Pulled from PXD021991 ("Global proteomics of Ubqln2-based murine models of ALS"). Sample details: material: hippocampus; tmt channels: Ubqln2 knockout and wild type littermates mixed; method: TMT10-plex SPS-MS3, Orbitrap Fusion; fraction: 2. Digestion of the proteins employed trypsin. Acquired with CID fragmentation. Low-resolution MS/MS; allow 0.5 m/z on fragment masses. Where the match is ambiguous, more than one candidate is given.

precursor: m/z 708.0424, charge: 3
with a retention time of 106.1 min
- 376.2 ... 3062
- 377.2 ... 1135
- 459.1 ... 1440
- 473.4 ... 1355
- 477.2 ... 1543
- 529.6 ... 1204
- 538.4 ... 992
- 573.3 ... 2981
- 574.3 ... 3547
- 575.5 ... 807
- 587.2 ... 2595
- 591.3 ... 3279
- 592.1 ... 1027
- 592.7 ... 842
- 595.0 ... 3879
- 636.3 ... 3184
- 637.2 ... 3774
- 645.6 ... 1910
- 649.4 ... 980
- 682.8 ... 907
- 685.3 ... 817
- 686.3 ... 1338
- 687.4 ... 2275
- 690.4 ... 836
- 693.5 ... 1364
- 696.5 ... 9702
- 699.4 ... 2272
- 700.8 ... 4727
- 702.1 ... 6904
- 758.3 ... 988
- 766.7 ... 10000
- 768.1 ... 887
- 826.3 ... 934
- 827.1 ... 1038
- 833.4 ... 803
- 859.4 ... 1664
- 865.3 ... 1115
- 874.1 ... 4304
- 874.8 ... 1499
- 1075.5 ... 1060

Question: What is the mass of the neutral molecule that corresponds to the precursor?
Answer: The expression (m/z − 1.00728) × 3 evaluates to 2121.105 Da.

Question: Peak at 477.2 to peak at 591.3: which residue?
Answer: That is a gap of 114.1, so it matches asparagine (N) (residue mass 114.0).

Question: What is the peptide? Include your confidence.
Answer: {"[TMT6plex]-DC[Carbamidomethyl]SGPLSELTELNTK[TMT6plex]": "firm"}

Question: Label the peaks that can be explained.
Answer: [(376.2, "y1+"), (477.2, "y2+"), (591.3, "y3+"), (833.4, "y5+"), (649.4, "b4+"), (859.4, "b6+"), (1075.5, "b8+"), (538.4, "b8++"), (595.0, "b9++"), (645.6, "b10++"), (766.7, "b12++"), (874.1, "b14++"), (573.3, "y3-H2O+"), (687.4, "y4-NH3+"), (636.3, "b10-H2O++"), (700.8, "b11-H2O++"), (574.3, "b3-H2O+ or y3-NH3+"), (702.1, "p-H2O+++")]